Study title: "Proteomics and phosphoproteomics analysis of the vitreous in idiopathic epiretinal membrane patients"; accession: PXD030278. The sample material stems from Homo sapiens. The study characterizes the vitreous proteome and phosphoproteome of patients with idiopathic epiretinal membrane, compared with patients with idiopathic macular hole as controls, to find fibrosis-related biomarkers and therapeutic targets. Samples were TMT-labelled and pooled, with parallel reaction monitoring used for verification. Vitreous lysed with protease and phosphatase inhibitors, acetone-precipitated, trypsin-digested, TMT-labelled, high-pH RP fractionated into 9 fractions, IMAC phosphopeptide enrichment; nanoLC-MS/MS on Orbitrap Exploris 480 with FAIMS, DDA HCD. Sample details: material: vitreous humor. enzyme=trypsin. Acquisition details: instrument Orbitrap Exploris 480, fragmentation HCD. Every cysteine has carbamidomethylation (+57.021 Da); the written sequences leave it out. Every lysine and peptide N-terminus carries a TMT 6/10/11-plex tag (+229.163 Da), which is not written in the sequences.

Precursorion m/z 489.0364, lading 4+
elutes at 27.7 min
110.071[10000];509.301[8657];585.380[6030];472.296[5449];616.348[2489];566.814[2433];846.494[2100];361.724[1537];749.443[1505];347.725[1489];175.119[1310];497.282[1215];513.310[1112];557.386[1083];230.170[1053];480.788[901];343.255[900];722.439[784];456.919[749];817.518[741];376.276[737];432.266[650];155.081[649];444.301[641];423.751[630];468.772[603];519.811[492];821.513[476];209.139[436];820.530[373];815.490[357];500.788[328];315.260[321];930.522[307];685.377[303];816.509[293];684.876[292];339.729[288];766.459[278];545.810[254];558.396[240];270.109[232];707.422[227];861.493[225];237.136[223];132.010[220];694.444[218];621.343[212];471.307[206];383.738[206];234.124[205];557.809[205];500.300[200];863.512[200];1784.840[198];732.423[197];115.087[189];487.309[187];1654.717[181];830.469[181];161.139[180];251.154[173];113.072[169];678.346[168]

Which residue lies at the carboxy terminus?
Arginine (R).

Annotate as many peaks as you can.
  175.119 y1 +R
  513.310 y4 +PQL
  766.459 y6 +PR
  383.738 y6(2+)
  863.512 y7 +P
  432.266 y7(2+)
  480.788 y8(2+) +P
  509.301 y9(2+) +G
  566.814 y10(2+) +D
  616.348 y11(2+) +V
  684.876 y12(2+) +H
  456.919 y12(3+)
  343.255 b1 +L
  472.296 b2 +E
  585.380 b3 +L
  722.439 b4 +H
  361.724 b4(2+)
  821.513 b5 +V
  468.772 b6(2+) +D
  497.282 b7(2+) +G
  545.810 b8(2+) +P
  749.443 y6-NH3
  846.494 y7-NH3
  423.751 y7-NH3(2+)
  500.788 y9-NH3(2+)
  557.809 y10-H2O(2+)
  732.423 y13-H2O(2+)
  315.260 a1
  444.301 a2
  557.386 a3
  694.444 a4
  155.081 internal GP
  209.139 internal HV-CO
  237.136 internal HV
  270.109 internal DGP
  110.071 Imm-H
  230.170 cleaved tag
  685.377 y12(2+) 13C

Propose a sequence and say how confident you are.
LELHVDGPPPRPQLR, 99%

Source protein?
Alpha-1B-glycoprotein (A1BG, P04217), residues 392 to 406.

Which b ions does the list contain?
b1, b2, b3, b4, b5, b6, b7 and b8.

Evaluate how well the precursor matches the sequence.
Using the theoretical m/z of 489.0362, one obtains an error of +0.3 ppm.

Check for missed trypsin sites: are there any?
Count: 0.